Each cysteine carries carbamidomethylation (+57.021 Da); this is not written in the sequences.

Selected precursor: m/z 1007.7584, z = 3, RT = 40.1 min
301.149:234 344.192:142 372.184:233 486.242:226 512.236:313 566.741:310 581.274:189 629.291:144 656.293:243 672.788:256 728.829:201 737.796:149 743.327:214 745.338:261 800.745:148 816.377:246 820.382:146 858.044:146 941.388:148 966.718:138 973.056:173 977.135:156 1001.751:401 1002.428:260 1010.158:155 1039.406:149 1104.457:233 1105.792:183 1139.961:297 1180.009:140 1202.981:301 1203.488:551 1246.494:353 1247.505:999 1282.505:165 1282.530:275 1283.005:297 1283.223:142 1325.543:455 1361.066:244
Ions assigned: {"566.74": "y9++", "728.83": "y12++ +LPN", "1202.98": "y22++", "1246.49": "y23++ +S", "1325.54": "y25++ +SA", "1361.07": "y26++ +A", "941.39": "y27+++ +T", "301.15": "b4", "372.18": "b5 +A", "745.34": "b10", "816.38": "b11 +A", "512.24": "b7-H2O", "656.29": "b9-H2O", "344.19": "a5", "1001.75": "p-H2O+++", "1203.49": "y22++ M+1"}
Peptide call: GAATASASGAAEDGACGCLPNPGTFEECHR [90%]
Modified residues: only the fixed ones
Chemical formula: C120H185N39O47S3
Theoretical neutral mass: 3020.2447 Da
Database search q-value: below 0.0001
Source protein: Mitochondrial import receptor subunit TOM40 homolog (TOMM40, O96008)
Residues whose order the peaks leave open: G1-A3, S6-A7, G9-A10, E12-C18, L19-N21, P22-R30

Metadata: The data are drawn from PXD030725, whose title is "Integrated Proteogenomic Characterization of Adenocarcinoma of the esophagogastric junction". The specimen is from Homo sapiens. Conditions of this sample: material: esophagogastric junction tissue. Enzyme: trypsin. MS instrument: autoflex.